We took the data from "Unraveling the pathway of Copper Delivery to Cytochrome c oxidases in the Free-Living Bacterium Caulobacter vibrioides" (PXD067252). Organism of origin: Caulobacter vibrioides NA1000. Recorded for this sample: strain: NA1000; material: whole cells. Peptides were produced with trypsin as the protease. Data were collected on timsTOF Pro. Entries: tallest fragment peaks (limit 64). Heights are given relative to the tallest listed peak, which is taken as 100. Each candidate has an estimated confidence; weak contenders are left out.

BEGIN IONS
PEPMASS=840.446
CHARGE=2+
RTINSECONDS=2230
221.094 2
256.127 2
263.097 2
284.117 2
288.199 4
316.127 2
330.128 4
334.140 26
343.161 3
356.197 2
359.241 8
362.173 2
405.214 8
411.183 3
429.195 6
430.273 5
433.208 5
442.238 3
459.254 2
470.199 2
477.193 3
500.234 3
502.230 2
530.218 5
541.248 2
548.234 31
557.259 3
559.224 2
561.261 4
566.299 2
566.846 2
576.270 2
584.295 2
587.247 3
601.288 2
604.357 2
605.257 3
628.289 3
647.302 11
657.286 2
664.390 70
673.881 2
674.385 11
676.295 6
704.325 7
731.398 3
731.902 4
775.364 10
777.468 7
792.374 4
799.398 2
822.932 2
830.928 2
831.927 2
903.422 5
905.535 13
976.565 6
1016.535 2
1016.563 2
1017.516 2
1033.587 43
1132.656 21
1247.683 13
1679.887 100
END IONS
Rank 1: AFDVDVGAQLPHAALR
Match probability: 99%
Mods: none
Formula: C75H118N22O22
Explained intensity: 83%
Protein match: D-aminoacylase (CCNA_03573, A0A0H3CDF8)
Protein's organism: Caulobacter vibrioides
Neutral mass: 1678.877 Da
Explained peaks:
288.199: y2
359.241: y3
430.273: y4
664.390: y6
777.468: y7
905.535: y8
976.565: y9
1033.587: y10
1132.656: y11
1247.683: y12
673.881: y13(2+)
731.398: y14(2+)
334.140: b3
433.208: b4
548.234: b5
647.302: b6
704.325: b7
775.364: b8
903.422: b9
1016.563: y10-17
316.127: b3-18
530.218: b5-18
405.214: a4
831.927: precursor-17(2+)
1679.887: precursor
330.128: internal DVD
343.161: internal DVGA
362.173: internal FDV
429.195: internal DVDV
731.902: y14(2+) 13C